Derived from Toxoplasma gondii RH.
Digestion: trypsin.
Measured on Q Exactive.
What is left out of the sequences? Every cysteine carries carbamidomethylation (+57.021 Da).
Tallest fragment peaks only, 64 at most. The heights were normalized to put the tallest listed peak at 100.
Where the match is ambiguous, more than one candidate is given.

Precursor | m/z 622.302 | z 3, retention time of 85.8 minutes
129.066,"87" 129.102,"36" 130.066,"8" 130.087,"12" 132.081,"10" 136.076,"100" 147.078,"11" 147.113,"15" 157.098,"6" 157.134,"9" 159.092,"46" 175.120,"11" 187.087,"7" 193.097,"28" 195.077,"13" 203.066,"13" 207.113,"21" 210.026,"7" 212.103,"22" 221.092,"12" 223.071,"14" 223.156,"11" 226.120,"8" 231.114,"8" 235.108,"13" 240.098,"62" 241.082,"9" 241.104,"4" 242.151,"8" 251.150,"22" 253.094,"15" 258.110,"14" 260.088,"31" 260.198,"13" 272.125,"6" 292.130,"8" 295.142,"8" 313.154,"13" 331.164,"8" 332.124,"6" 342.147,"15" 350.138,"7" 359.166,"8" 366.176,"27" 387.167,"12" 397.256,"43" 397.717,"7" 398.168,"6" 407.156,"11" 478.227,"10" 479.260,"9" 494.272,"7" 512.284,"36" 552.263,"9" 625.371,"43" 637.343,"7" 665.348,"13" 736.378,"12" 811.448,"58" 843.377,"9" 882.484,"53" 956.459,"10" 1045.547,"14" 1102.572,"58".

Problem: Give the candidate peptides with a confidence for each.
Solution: EQFSDGVGYAWIDHLK [0.99]

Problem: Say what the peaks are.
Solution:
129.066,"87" [none] 129.102,"36" [y1-H2O] 130.066,"8" [none] 130.087,"12" [y1-NH3] 132.081,"10" [none] 136.076,"100" [imm(Y)] 147.078,"11" [none] 147.113,"15" [y1] 157.098,"6" [internal-GV] 157.134,"9" [none] 159.092,"46" [imm(W)] 175.120,"11" [none] 187.087,"7" [none] 193.097,"28" [internal-GY-CO] 195.077,"13" [none] 203.066,"13" [internal-SD] 207.113,"21" [internal-FS-CO] 210.026,"7" [none] 212.103,"22" [none] 221.092,"12" [internal-GY] 223.071,"14" [none] 223.156,"11" [internal-HL-CO] 226.120,"8" [none] 231.114,"8" [none] 235.108,"13" [internal-FS] 240.098,"62" [b2-H2O] 241.082,"9" [b2-NH3] 241.104,"4" [none] 242.151,"8" [none] 251.150,"22" [internal-HL] 253.094,"15" [internal-DH] 258.110,"14" [b2] 260.088,"31" [internal-SDG] 260.198,"13" [y2] 272.125,"6" [internal-DGV] 292.130,"8" [internal-GYA] 295.142,"8" [none] 313.154,"13" [none] 331.164,"8" [none] 332.124,"6" [internal-FSD-H2O] 342.147,"15" [none] 350.138,"7" [internal-FSD] 359.166,"8" [none] 366.176,"27" [internal-IDH] 387.167,"12" [b3-H2O] 397.256,"43" [y3] 397.717,"7" [y6-NH3 2+] 398.168,"6" [none] 407.156,"11" [internal-FSDG] 478.227,"10" [none] 479.260,"9" [internal-IDHL] 494.272,"7" [y4-H2O] 512.284,"36" [y4] 552.263,"9" [none] 625.371,"43" [y5] 637.343,"7" [none] 665.348,"13" [none] 736.378,"12" [none] 811.448,"58" [y6] 843.377,"9" [none] 882.484,"53" [y7] 956.459,"10" [none] 1045.547,"14" [y8] 1102.572,"58" [y9].

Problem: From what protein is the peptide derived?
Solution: asparagine synthase (glutamine-hydrolyzing) (TGVEG_253430, B9PWN3), residues 482 to 497; it is shared, with other genes numbering 1.